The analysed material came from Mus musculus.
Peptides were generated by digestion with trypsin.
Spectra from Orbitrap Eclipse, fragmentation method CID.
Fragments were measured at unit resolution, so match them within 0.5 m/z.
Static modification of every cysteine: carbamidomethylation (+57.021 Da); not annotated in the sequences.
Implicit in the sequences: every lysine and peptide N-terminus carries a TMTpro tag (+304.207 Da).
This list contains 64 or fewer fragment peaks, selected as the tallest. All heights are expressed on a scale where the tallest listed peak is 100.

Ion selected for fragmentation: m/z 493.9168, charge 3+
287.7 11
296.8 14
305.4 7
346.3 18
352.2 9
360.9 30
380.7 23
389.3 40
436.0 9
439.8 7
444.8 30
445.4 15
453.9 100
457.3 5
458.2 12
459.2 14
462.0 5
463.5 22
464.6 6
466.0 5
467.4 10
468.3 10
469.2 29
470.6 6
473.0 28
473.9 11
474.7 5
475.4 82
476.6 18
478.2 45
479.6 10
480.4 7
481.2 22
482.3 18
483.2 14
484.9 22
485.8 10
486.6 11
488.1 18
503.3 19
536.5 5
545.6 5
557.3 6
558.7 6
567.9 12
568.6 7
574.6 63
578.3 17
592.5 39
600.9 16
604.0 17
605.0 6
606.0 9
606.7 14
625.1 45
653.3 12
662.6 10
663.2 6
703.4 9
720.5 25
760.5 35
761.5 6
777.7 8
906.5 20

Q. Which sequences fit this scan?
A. {"SAEQGEVENGR": "near certain"}

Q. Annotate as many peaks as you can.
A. b6^2 (453.9) | y4 (475.4) | y5 (574.6) | b9^2 (625.1) | b5^2 (389.3) | b3 (592.5) | y7 (760.5) | b4^2 (360.9) | y8^2 or b6-18^2 (444.8) | b4 (720.5) | b2 (463.5) | b6 (906.5) | b7^2 (503.3) | y3 (346.3) | y4 13C (476.6) | b8^2 (567.9) | y5^2 (287.7) | y6 (703.4) | y6^2 (352.2) | b5 (777.7) | b2 13C (464.6) | y7 13C (761.5) | y4-18 (457.3)

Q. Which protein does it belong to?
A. Trafficking protein particle complex subunit 6B (Trappc6b, Q9D289), residues 21 to 31.

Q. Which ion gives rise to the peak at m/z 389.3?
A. m/z 389.3 = b5^2; the first 5 residues (SAEQG), charge 2+.

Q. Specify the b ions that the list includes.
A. b2, b3, b4, b5, b6, b7, b8 and b9.

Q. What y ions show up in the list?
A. y3, y4, y5, y6 and y7.